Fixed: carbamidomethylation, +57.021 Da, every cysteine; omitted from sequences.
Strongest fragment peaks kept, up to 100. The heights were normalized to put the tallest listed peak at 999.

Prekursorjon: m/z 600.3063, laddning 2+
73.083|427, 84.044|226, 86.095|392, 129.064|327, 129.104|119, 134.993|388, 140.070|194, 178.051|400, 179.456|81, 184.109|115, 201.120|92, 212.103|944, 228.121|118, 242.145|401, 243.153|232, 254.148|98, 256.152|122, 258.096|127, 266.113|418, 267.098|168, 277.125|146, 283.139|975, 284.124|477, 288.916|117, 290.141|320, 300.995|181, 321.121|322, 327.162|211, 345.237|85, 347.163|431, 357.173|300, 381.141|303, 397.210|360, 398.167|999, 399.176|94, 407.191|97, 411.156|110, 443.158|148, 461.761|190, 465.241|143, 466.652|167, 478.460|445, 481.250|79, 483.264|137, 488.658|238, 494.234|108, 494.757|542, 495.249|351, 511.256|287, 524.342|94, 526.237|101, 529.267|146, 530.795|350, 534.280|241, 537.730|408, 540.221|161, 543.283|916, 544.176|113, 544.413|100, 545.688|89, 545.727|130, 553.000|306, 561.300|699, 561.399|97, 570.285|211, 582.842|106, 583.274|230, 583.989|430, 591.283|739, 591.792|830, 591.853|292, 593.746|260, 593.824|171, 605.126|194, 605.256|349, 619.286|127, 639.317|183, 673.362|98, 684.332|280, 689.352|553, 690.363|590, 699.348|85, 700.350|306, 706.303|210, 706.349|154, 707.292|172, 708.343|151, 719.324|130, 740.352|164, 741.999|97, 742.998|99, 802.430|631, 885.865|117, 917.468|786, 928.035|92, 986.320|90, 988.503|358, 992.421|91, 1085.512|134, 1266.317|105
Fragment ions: immonium Q-NH3 at 84.044, immonium L/I at 86.095, a(2) at 184.109, b(2) at 212.103, b(3)-NH3 at 266.113, b(3) at 283.139, internal PAD at 284.124, y(2) at 290.141, y(3) at 347.163, b(4)-NH3 at 381.141, internal PADI at 397.210, b(4) at 398.167, b(5)-NH3 at 494.234, y(9)++ at 494.757, b(5) at 511.256, y(10)-H2O++ at 534.280, y(10)++ at 543.283, y(5) at 561.300, p-NH3++ at 591.792, b(6) at 639.317, y(6) at 689.352, b(7) at 740.352, y(7) at 802.430, y(8) at 917.468, y(9) at 988.503
Best hit: NPADIQTLGDR
Certainty: 99%
Modifications: none
Elemental formula: C49H82N16O19
Monoisotopic mass: 1198.5942 Da
From protein: SDR family oxidoreductase (yusZ4, I3R2E7)
Position in protein: 36-46
Order not shown by the fragments: D10-R11

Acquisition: Origin (species): Haloferax mediterranei ATCC 33500. Conditions of this sample: strain: R-4 (ATCC 33500); material: membrane fraction (detergent micelles); genotype: wild type; treatment: anaerobic with 50 mM nitrate (denitrifying); time: 6 days anaerobic incubation; medium: 20% salt water with 0.5% yeast extract; extract: Triton X-100 solubilised membrane proteins; method: reversed-phase peptide LC, positive ESI QTOF, Auto MS/MS. Enzymatic digestion was performed using trypsin. Fragmentation method: CID.